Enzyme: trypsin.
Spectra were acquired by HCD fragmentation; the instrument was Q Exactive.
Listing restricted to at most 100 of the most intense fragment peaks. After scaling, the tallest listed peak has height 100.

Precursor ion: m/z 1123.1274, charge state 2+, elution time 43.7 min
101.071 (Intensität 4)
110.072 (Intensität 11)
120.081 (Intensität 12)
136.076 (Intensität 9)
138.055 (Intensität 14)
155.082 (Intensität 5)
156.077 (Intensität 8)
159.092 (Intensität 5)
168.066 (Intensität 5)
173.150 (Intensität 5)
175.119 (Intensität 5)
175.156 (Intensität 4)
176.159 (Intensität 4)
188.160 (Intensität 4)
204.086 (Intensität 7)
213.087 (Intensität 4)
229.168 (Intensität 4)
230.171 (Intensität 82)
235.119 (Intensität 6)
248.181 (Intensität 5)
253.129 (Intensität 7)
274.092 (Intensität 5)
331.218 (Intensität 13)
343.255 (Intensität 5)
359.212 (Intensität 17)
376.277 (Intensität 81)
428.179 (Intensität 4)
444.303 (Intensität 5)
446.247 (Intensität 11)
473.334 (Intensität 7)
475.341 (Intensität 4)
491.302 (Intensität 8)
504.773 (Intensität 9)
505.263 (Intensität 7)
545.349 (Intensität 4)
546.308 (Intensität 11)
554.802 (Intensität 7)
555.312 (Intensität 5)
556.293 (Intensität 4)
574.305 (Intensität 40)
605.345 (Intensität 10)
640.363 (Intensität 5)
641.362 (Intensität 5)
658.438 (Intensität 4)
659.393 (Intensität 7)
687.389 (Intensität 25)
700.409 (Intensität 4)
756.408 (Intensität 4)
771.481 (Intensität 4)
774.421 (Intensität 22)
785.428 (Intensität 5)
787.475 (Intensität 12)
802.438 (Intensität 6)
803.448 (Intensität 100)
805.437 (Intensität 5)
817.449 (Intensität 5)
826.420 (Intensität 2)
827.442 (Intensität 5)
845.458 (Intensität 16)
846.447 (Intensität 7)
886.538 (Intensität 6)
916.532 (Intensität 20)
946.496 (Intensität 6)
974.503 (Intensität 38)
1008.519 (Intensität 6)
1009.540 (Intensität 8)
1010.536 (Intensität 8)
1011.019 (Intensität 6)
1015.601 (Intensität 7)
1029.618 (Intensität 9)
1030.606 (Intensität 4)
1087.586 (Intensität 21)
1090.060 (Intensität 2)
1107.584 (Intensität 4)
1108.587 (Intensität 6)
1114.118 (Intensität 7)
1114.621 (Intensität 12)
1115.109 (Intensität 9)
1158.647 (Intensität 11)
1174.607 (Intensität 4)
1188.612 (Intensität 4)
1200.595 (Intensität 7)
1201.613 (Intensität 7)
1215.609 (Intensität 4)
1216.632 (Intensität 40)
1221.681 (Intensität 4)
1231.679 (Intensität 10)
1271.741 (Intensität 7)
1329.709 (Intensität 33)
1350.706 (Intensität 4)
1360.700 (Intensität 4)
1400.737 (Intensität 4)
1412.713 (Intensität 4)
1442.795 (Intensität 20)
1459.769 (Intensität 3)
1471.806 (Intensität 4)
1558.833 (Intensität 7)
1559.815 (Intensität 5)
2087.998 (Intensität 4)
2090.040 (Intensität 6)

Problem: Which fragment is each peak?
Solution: y1 +K[+229.1629] = 376.277 | y2 +D = 491.302 | y3 +N = 605.345 | y5 +PT = 803.448 | y6 +L = 916.532 | y7 +L = 1029.618 | y8 +E = 1158.647 | y9 +I = 1271.741 | y11 +AE = 1471.806 | b1 +[+229.1629]-E = 359.212 | b2 +S = 446.247 | b3 +Q = 574.305 | b4 +I = 687.389 | b5 +S = 774.421 | b6 +A = 845.458 | b7 +E = 974.503 | b8 +I = 1087.586 | b9 +E = 1216.632 | b10 +L = 1329.709 | b11 +L = 1442.795 | y5-H2O = 785.428 | b3-H2O = 556.293 | b5-H2O = 756.408 | b6-H2O = 827.442 | a1 = 331.218 | a3 = 546.308 | a4 = 659.393 | precursor-H2O^2 = 1114.118 | precursor-NH3^2 = 1114.621 | internal PTND = 428.179 | imm(Q) = 101.071 | cleaved tag = 230.171

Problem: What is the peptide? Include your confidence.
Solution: {"[+229.1629]-ESQISAEIELLPTNDK[+229.1629]": "99%"}
Likely co-fragmented peptide: [+229.1629]-TITLEVEPSDTIENVK[+229.1629], 2+, precursor 1123.64. Ions: b2 = 444.303 | b3 = 545.349 | b4 = 658.438 | b5 = 787.475 | y9 = 1231.679